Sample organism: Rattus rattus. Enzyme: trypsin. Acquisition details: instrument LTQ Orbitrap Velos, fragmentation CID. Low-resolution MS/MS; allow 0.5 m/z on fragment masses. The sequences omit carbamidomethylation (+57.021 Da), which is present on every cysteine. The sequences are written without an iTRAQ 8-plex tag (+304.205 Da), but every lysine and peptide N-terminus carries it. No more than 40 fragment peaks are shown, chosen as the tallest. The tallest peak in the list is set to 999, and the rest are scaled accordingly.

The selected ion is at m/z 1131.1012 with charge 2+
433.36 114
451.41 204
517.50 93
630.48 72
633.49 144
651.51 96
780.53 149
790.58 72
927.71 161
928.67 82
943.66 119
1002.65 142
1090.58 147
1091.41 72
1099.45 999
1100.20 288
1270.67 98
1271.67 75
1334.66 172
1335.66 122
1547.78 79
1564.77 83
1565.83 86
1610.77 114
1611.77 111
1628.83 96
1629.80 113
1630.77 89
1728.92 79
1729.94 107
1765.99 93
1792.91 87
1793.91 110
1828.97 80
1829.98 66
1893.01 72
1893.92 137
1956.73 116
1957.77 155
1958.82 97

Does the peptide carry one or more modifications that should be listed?
The answer is yes: oxidation on M6.

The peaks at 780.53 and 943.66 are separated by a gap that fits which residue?
The residue mass of tyrosine (Y) is 163.06, which matches the gap of 163.13.

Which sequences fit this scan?
QTVFYM[+15.9949]EDYLTVK
Confidence in the match: almost certain

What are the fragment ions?
y1 at 451.41, b8 at 1334.66, y5 at 927.71, b4 at 780.53, b6 at 1090.58, b3 at 633.49, b8 iso1 at 1335.66, b5 at 943.66, b1 at 433.36, b10 at 1610.77, y10 iso1 at 1629.80, b10 iso1 at 1611.77, b12-NH3 at 1793.91, y3 at 651.51, y10 at 1628.83, b2-NH3 at 517.50, b12-H2O at 1792.91, y5 iso1 at 928.67, y12 at 1828.97, b6 iso1 at 1091.41, y12 iso1 at 1829.98

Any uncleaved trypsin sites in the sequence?
It has none.